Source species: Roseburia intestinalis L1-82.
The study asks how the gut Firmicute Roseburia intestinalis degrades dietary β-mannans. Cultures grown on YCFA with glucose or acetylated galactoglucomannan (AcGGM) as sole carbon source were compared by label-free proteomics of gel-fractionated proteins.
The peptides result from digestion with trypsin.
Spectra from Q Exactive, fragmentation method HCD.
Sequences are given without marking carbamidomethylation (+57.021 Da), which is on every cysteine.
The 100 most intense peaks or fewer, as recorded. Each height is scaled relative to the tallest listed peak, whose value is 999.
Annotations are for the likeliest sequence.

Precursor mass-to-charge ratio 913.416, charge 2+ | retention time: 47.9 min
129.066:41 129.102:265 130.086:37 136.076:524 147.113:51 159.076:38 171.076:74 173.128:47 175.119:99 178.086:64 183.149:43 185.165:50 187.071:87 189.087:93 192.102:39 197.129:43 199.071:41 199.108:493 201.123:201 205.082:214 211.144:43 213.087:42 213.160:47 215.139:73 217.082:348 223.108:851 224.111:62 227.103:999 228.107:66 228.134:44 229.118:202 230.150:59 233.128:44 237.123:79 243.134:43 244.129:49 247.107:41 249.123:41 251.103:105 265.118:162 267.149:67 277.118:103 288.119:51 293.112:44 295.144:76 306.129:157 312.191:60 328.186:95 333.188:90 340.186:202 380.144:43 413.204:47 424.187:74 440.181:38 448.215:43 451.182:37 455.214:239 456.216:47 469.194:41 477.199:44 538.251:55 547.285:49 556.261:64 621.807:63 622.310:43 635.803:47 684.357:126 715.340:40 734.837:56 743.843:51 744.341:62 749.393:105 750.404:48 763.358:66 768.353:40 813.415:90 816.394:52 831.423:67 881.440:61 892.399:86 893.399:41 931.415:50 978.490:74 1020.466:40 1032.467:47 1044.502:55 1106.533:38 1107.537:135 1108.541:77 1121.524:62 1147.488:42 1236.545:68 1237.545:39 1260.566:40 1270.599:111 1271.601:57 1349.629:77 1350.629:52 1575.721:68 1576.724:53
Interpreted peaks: 136.076 imm. Y; 187.071 y(2)-H2O; 205.082 y(2); 223.108 a(2); 224.111 a(2) iso1; 251.103 b(2); 288.119 y(3)-H2O; 306.129 y(3); 340.186 internal-PEI; 380.144 internal-YTD; 424.187 internal-FFE; 440.181 internal-FEY; 451.182 y(4)-H2O; 455.214 internal-PEID; 456.216 internal-PEID iso1; 469.194 y(4); 477.199 b(4); 556.261 internal-PEIDT; 684.357 internal-PEIDTK; 1020.466 y(8); 1121.524 y(9); 1236.545 y(10); 1237.545 y(10) iso1; 1349.629 y(11); 1350.629 y(11) iso1; 1575.721 y(13); 1576.724 y(13) iso1
Proposed peptide: SYPEIDTKFFEYTDA (confidence 0.99)
Modifications: none
Chemical formula: C85H116N16O29
Share of listed intensity explained: 35%
Bonds covered: 8 of 14
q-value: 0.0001
Protein: Acyl-CoA thioester hydrolase, YbgC/YbaW family (RIL182_03092, C7GEY4)
Protein positions: 140-154
Organism: Roseburia intestinalis
Measured neutral mass: 1824.817 Da